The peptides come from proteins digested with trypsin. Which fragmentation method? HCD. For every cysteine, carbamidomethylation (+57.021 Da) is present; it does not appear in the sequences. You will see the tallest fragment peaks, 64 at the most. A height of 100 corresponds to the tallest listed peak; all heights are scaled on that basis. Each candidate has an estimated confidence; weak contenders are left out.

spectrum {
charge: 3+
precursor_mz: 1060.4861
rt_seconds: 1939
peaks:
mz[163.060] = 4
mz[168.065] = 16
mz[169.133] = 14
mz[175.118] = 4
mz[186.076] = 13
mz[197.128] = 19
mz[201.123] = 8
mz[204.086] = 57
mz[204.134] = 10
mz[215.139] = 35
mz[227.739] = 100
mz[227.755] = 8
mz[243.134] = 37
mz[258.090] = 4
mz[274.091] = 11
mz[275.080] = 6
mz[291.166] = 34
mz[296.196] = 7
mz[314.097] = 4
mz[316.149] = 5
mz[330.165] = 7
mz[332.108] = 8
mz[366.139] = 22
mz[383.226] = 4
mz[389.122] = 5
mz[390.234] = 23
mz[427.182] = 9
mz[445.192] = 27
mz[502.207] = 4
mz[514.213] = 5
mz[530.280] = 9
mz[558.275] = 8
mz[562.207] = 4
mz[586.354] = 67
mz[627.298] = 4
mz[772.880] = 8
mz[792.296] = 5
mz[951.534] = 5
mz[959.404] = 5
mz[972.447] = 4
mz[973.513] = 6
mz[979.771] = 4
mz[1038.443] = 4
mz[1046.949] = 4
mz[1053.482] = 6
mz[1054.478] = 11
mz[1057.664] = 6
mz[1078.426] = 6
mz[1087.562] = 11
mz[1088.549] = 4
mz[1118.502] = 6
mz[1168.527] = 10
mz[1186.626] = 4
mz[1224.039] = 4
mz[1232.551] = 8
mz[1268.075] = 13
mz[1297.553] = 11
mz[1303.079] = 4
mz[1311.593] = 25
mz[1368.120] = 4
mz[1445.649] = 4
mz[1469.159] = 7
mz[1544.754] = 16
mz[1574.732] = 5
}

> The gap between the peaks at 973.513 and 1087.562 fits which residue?
Subtraction gives 114.049, which matches the residue mass of asparagine (N) (114.043).

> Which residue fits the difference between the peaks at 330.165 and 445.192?
It works out to 115.027, which fits aspartate (D) (residue mass 115.027).

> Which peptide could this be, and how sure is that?
* LESDISAQTEYCHTPCTVNCNIPVVSGK (confident)

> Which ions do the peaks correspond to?
y2 204.13
y3 291.17
y4 390.23
y6 586.35
y9 973.51
y10 1087.56
y11 1186.63
y14 1544.75
y14(2+) 772.88
y18(2+) 1053.48
y20(2+) 1168.53
y21(2+) 1232.55
y22(2+) 1268.08
y23(2+) 1311.59
y24(2+) 1368.12
y26(2+) 1469.16
y26(3+) 979.77
b2 243.13
b3 330.17
b4 445.19
b5 558.28
b18(2+) 1046.95
b22(2+) 1297.55
y21-NH3(2+) 1224.04
y23-NH3(2+) 1303.08
b4-H2O 427.18
b6-H2O 627.30
b18-NH3(2+) 1038.44
a2 215.14
a5 530.28
prec-H2O(3+) 1054.48
int(PV-CO) 169.13
int(PV) 197.13
int(IS) 201.12
int(PC) 258.09
int(NC) 275.08
int(PVV) 296.20
int(ESD-H2O) 314.10
int(SDI) 316.15
int(ESD) 332.11
int(PVVS) 383.23
int(NCN) 389.12
int(NCNI) 502.21
int(YCHT) 562.21